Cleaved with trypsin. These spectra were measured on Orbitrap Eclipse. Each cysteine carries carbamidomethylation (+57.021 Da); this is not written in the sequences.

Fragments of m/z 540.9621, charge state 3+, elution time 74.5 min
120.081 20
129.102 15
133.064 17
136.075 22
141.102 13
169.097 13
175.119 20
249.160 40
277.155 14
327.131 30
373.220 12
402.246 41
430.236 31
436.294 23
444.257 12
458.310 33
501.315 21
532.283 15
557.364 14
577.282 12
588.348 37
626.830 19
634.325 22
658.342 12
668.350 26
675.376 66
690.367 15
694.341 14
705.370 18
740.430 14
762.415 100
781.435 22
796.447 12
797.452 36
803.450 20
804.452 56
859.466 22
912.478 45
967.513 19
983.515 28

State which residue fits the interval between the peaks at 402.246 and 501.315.
Measured gap 99.069 versus residue mass 99.068: a match to valine (V).

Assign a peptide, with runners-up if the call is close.
- KPPLPGGDPSSSVLNR | 0.99

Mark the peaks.
mz,ion
175.119,y1
327.131,int PGGD
402.246,y3
430.236,b9^2
436.294,b4
501.315,y4
588.348,y5
658.342,y6-17
675.376,y6
762.415,b8
859.466,b9
Another precursor seems to contribute: LYLIETAEK [z=2] - b2 277.155, y5 577.282, y6 690.367, y7 803.450, b7 804.452